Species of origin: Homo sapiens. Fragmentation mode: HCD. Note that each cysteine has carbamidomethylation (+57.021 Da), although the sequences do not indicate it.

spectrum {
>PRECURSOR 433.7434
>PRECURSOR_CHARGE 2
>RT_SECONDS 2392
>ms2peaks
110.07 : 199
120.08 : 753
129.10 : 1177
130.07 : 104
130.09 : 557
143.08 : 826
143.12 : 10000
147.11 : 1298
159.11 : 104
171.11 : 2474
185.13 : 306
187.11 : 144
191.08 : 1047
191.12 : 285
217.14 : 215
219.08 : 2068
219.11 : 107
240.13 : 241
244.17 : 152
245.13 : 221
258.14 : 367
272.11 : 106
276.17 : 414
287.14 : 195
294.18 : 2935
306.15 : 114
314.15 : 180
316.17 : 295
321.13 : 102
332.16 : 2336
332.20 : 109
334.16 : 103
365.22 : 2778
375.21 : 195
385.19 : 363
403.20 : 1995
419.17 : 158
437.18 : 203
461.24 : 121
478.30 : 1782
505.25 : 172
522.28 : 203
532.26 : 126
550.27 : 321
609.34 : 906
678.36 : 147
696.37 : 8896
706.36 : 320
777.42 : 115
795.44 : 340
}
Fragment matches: 143.12 = a2, 696.37 = y6, 294.18 = y2, 365.22 = y3, 171.11 = b2, 332.16 = internal SMI, 219.08 = internal SM, 403.20 = internal SMIA, 478.30 = y4, 147.11 = y1, 129.10 = y1-H2O, 191.08 = internal SM-CO, 609.34 = y5, 120.08 = imm F, 130.09 = y1-NH3, 276.17 = y2-H2O, 258.14 = b3, 795.44 = y7, 185.13 = internal IA, 316.17 = internal MIA, 240.13 = b3-H2O, 245.13 = internal MI, 217.14 = internal MI-CO, 314.15 = internal SMI-H2O, 678.36 = y6-H2O, 187.11 = internal VS, 332.20 = internal IAF, 159.11 = internal VS-CO
Sequence: AVSMIAFK
Estimated confidence: confident, 99%
Matched intensity: 91%; Bonds covered: 7 of 7; Source protein: Poly(rC)-binding protein 4 (PCBP4, P57723); Organism: Homo sapiens; Measured neutral mass: 865.472 Da; Order not fixed by the main ion series: none